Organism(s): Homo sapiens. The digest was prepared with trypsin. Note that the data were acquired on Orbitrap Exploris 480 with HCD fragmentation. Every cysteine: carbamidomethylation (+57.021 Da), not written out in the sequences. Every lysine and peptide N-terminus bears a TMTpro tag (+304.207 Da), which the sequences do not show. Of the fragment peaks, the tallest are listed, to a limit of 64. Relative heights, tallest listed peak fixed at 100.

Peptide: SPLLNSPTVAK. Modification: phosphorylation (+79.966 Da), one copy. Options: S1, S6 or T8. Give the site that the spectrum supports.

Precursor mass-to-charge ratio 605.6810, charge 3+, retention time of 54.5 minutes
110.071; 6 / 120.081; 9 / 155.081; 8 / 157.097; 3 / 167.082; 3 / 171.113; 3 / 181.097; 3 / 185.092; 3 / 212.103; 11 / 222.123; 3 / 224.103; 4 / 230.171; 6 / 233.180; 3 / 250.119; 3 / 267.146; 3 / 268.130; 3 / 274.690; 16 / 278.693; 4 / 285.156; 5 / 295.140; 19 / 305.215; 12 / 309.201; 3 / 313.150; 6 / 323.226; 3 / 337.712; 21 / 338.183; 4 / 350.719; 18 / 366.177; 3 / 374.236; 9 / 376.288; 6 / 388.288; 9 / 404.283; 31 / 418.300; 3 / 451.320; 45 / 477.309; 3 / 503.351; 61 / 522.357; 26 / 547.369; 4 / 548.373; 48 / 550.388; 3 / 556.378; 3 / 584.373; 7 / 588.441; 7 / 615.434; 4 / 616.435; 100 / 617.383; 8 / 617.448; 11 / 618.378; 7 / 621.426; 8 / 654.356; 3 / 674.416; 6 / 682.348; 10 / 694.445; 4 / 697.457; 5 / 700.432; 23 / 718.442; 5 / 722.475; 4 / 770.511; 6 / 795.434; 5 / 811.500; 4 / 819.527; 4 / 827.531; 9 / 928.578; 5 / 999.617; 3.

The observation of b3 at 682.348 and b4 at 795.434 is consistent with S1 and inconsistent with S6. Placement on S1 fits b3 at 682.348, y4 at 722.475 and b4 at 795.434; placement on T8 does not. Site assignment: S1 (S(ph)PLLNSPTVAK).

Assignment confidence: almost certain
Fragment assignments: 451.320 (y1), 522.357 (y2), 621.426 (y3), 722.475 (y4), 819.527 (y5), 682.348 (b3), 795.434 (b4), 584.373 (b3-H3PO4), 697.457 (b4-H3PO4), 811.500 (b5-H3PO4), 654.356 (a3), 305.215 (intact tag)